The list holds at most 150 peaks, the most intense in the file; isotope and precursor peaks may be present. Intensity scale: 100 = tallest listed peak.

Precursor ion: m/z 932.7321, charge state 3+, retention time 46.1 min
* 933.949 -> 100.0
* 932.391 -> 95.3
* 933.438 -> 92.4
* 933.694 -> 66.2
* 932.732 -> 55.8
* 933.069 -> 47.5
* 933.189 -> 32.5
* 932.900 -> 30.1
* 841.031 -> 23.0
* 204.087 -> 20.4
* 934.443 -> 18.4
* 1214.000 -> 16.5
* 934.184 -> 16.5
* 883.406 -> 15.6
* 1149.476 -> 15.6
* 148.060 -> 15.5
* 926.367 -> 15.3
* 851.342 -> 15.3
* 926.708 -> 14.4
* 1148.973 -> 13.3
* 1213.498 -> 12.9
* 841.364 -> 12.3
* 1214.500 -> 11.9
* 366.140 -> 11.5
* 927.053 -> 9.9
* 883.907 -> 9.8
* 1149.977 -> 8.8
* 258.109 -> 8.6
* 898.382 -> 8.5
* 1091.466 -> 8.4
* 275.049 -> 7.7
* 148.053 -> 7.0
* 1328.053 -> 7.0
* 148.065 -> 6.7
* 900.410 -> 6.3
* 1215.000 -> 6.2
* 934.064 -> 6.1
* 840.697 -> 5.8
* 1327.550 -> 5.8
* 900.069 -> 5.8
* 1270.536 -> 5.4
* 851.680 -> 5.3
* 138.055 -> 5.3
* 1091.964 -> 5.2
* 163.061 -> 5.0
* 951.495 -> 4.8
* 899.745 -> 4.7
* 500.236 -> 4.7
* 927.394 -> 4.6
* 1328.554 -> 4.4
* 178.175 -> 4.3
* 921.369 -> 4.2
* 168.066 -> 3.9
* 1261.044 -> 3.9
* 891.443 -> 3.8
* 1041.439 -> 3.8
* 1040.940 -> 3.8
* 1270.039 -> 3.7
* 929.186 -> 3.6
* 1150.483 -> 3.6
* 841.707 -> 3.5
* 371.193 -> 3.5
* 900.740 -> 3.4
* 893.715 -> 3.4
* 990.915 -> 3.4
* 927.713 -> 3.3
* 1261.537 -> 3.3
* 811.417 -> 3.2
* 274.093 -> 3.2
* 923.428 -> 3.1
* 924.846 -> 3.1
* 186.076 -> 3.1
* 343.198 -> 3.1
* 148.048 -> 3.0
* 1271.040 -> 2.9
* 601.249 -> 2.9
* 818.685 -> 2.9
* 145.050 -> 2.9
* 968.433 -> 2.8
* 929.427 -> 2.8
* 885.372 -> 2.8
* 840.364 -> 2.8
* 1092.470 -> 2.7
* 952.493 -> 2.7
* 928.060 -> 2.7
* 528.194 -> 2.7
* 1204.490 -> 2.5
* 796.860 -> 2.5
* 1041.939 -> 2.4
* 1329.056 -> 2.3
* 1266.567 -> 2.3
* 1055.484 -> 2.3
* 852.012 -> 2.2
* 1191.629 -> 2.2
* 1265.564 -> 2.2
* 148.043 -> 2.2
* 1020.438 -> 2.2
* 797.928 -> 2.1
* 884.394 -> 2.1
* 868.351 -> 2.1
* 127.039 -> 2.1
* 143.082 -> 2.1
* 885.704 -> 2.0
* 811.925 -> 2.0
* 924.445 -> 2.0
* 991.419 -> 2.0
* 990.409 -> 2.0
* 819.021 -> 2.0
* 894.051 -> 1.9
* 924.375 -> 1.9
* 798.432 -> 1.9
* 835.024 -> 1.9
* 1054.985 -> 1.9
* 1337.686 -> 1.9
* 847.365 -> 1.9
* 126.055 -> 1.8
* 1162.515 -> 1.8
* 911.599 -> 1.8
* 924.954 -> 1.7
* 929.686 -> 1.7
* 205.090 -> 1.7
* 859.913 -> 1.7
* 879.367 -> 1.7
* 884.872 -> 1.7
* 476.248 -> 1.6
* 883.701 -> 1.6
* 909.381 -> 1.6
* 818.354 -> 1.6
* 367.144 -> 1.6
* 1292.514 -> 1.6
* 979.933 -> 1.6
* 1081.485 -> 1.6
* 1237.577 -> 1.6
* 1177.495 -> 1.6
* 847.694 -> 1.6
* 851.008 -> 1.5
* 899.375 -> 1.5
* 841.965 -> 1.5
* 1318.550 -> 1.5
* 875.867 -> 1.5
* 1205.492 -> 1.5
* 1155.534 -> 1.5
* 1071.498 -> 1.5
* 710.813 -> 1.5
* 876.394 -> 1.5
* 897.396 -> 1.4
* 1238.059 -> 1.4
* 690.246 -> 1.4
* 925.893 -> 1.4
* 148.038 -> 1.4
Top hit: AADLEDTTEEETAKDN[+0.9840]GEVEDQEEK (confidence 0.90)
PTMs: deamidation on N16
Chemical formula: C111H174N28O56
Theoretical neutral mass: 2795.1628 Da
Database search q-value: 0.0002
Species: Mus musculus
Observed mass: 2795.174 Da
Stretches of unproven order: T12-A13, N16-E18, V19-K25
Annotation: 143.082 b2, 258.109 b3, 343.198 a4, 371.193 b4, 500.236 b5, 710.813 y12++, 876.394 y7, 885.372 y23+++, 885.704 y23+++ isotope, 925.893 y16++, 927.053 precursor-NH3+++, 927.394 precursor-NH3+++ isotope, 932.732 precursor+++, 933.069 precursor+++ isotope, 990.409 y17++, 990.915 y17++ isotope, 991.419 y17++ 2nd isotope, 1040.940 y18++, 1041.439 y18++ isotope, 1041.939 y18++ 2nd isotope, 1091.466 y19++, 1091.964 y19++ isotope, 1092.470 y19++ 2nd isotope, 1148.973 y20++, 1149.476 y20++ isotope, 1149.977 y20++ 2nd isotope, 1150.483 y20++ 3rd isotope, 1177.495 y10, 1204.490 b11, 1205.492 b11 isotope, 1213.498 y21++, 1214.000 y21++ isotope, 1214.500 y21++ 2nd isotope, 1215.000 y21++ 3rd isotope, 1261.044 y22-H2O++, 1261.537 y22-H2O++ isotope, 1270.039 y22++, 1270.536 y22++ isotope, 1271.040 y22++ 2nd isotope, 1292.514 y11, 1318.550 y23-H2O++, 1327.550 y23++, 1328.053 y23++ isotope, 1328.554 y23++ 2nd isotope, 1329.056 y23++ 3rd isotope

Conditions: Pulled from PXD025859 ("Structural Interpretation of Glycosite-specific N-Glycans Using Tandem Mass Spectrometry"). Proteins were cut into peptides with trypsin. MS/MS on Orbitrap Fusion Lumos, fragmentation by HCD.